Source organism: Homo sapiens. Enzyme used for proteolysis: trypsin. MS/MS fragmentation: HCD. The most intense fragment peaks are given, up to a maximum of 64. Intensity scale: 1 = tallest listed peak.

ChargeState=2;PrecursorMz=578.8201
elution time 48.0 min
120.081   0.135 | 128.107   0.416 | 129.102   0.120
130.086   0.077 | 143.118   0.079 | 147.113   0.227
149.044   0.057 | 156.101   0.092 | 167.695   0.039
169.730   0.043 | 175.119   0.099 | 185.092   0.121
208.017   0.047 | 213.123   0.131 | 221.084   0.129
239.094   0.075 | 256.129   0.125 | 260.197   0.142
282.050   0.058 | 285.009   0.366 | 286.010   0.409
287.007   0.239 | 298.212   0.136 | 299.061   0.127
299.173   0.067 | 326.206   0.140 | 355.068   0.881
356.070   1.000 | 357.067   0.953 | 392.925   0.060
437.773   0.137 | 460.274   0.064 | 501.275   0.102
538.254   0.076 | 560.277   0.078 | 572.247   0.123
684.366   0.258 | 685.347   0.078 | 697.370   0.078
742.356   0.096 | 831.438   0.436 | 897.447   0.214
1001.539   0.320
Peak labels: y1 147.11, y2 260.20, y4 460.27, y5++ 299.17, y6 684.37, y7 831.44, y9 1001.54, y9++ 501.28, b1 156.10, b2 213.12, b3 326.21, b6 697.37, b8 897.45, y1-H2O 129.10, y1-NH3 130.09, a1 128.11, a3 298.21, imm(F) 120.08
Peptide call: [+42.0106]-IGLFSHAEIK
Estimated confidence: confident, 99%
Alternative assignments: none in contention
Mods: acetylation on the N-terminus | Precursor error: -2.7 ppm | Matched intensity: 36% | Bonds covered: 8 of 9 | Protein: U3 small nucleolar RNA-associated protein 6 homolog (UTP6, Q9NYH9) | Location: 22-31 | Taxon: Homo sapiens | Neutral mass: 1155.626 Da | Residues whose order the peaks leave open: A7-E8